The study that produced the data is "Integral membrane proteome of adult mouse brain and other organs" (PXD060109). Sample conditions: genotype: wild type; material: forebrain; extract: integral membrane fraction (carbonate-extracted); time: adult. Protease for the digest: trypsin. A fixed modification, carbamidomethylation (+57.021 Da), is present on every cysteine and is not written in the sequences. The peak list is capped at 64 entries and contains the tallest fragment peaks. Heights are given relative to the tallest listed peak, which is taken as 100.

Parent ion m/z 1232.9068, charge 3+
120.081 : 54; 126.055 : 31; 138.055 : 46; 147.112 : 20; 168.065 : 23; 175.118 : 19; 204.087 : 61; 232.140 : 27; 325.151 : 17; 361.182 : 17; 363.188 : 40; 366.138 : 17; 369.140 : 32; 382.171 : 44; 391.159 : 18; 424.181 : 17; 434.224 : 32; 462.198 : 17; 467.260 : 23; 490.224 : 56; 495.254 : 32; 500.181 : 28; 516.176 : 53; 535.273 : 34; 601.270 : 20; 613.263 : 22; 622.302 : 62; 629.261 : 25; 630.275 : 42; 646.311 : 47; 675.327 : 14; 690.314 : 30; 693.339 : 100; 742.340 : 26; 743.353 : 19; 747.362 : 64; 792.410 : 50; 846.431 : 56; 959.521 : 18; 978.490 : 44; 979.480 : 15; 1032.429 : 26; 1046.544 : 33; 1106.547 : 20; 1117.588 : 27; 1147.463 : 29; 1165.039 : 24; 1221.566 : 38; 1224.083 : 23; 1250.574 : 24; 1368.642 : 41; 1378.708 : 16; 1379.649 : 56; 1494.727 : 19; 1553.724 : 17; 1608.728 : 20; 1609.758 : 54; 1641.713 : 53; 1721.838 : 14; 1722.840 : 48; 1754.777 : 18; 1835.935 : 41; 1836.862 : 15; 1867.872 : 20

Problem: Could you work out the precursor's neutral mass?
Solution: (m/z − 1.00728) × 3 = 3695.699 Da.

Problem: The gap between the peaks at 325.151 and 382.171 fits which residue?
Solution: Difference 57.020, in line with glycine (G) (residue mass 57.021).

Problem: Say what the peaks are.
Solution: imm. F (120.081), y1 (147.112), b3 (325.151), y3 (363.188), b4 (382.171), int. FEN (391.159), y4 (434.224), int. FENA (462.198), a5 (467.260), b5 (495.254), y5 (535.273), y6 (622.302), y7-H2O (675.327), b13^2 (690.314), y7 (693.339), y8 (792.410), y9 (978.490), y10 (1106.547), b21^2 (1165.039), y11 (1221.566), y21^2 (1224.083), b12 (1250.574), y12 (1368.642), y14 (1553.724), b15 (1641.713), b16 (1754.777), b17 (1867.872)

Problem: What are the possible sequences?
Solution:
1) (pyro)-QVNGIDPNRDSAEFDLLFENAFDQWVASTASEK [0.99]
Probable second peptide in the scan: QAADMILLDDNFASIVTGVEEGR, charge 2, m/z 1232.60; its peaks: y1 (175.118), y2 (232.140), y3 (361.182), y4 (490.224), y6 (646.311), y7 (747.362), y8 (846.431), y9 (959.521), y10 (1046.544), y11 (1117.588), y16 (1721.838)